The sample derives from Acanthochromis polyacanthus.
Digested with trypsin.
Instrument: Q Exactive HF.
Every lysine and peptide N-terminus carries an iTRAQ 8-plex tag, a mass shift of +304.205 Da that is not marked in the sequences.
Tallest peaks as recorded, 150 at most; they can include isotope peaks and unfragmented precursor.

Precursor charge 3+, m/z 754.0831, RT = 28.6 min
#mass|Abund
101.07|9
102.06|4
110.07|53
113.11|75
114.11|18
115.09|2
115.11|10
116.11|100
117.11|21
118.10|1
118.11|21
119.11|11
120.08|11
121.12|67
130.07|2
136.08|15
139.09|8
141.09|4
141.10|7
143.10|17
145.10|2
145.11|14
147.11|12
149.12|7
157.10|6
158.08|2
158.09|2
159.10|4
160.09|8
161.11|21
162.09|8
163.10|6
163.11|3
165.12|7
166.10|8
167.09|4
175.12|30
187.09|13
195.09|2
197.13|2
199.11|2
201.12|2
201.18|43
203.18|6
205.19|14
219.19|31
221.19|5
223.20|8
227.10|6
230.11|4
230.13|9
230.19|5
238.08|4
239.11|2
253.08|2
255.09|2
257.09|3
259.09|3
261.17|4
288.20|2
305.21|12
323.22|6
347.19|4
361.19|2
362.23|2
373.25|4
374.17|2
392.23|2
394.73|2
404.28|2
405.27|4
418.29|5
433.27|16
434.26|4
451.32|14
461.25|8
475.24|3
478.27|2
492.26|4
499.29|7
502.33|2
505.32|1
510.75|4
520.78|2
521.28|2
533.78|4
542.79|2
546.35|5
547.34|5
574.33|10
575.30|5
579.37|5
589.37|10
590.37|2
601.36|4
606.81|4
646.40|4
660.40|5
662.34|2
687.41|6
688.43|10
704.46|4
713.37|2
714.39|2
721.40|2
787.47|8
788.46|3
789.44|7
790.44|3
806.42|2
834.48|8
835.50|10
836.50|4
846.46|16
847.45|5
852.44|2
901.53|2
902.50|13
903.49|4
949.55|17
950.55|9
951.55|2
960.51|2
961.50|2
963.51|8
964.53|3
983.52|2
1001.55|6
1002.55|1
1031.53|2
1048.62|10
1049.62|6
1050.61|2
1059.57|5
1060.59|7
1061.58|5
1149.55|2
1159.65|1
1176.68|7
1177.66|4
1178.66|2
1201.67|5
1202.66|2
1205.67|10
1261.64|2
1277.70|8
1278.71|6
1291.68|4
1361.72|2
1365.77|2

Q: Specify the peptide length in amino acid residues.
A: The peptide is 17 residues long.

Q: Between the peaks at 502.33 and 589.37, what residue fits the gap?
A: The distance between the peaks is 87.04, which fits the residue mass of serine (S), 87.03.

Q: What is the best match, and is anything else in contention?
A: QLNEGHTQVNFVSTLLR (0.99)

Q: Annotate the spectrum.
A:
m/z 175.12: y1
m/z 288.20: y2
m/z 502.33: y4
m/z 589.37: y5
m/z 688.43: y6
m/z 835.50: y7
m/z 949.55: y8
m/z 1048.62: y9
m/z 1176.68: y10
m/z 1277.70: y11
m/z 433.27: b1
m/z 546.35: b2
m/z 660.40: b3
m/z 789.44: b4
m/z 846.46: b5
m/z 983.52: b6
m/z 492.26: b6^2
m/z 542.79: b7^2
m/z 606.81: b8^2
m/z 713.37: b10^2
m/z 158.09: y1-NH3
m/z 1159.65: y10-NH3
m/z 533.78: b7-H2O^2
m/z 405.27: a1
m/z 361.19: internal-VNF
m/z 101.07: imm Q
m/z 102.06: imm E
m/z 110.07: imm H
m/z 305.21: intact tag
m/z 113.11: reporter
m/z 114.11: reporter
m/z 115.11: reporter
m/z 116.11: reporter
m/z 117.11: reporter
m/z 118.10: reporter
m/z 118.11: reporter
m/z 119.11: reporter
m/z 121.12: reporter
m/z 590.37: y5 isotope
m/z 790.44: b4 isotope
m/z 836.50: y7 isotope
m/z 950.55: y8 isotope
m/z 951.55: y8 2nd isotope
m/z 1049.62: y9 isotope
m/z 1278.71: y11 isotope
Probably co-isolated: GHYTEGAELVDSVLDVVR (3+, m/z 755.07): y3 373.25, b2 499.29, y7 787.47, y8 902.50, b8 1149.55